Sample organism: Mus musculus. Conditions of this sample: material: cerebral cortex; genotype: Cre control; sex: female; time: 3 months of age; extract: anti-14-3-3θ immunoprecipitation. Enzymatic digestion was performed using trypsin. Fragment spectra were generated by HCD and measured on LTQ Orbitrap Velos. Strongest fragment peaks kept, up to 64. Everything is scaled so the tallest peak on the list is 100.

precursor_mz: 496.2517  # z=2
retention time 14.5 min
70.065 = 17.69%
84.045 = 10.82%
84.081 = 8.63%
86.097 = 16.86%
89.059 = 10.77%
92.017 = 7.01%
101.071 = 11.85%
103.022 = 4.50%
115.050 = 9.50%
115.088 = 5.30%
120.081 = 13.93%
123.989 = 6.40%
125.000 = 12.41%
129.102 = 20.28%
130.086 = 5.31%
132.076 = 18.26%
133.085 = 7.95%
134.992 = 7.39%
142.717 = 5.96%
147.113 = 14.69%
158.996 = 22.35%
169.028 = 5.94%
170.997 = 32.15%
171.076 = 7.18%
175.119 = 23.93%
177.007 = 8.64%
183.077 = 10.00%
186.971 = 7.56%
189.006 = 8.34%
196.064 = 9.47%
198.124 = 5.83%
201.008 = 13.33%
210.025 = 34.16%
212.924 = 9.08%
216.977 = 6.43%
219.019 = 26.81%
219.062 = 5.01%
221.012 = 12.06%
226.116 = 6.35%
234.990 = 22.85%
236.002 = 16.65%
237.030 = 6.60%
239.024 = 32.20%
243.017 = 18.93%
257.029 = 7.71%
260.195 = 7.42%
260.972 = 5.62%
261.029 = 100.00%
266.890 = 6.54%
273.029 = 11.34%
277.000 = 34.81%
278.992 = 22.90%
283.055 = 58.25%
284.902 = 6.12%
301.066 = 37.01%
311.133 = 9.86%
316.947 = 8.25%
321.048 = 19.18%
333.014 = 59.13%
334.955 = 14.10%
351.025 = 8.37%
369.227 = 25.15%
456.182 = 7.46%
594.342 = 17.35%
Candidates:
1. [Gln->pyro-Glu]-QAQSPQPPR (confidence 0.90)
Mass error: +0.6 ppm | Explained intensity: 12% | Backbone bonds with an ion: 5 of 8 | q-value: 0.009
Interpreted peaks:
175.119: y1
369.227: y3
594.342: y5
183.077: b2
311.133: b3
84.045: a1
70.065: imm(P)
101.071: imm(Q)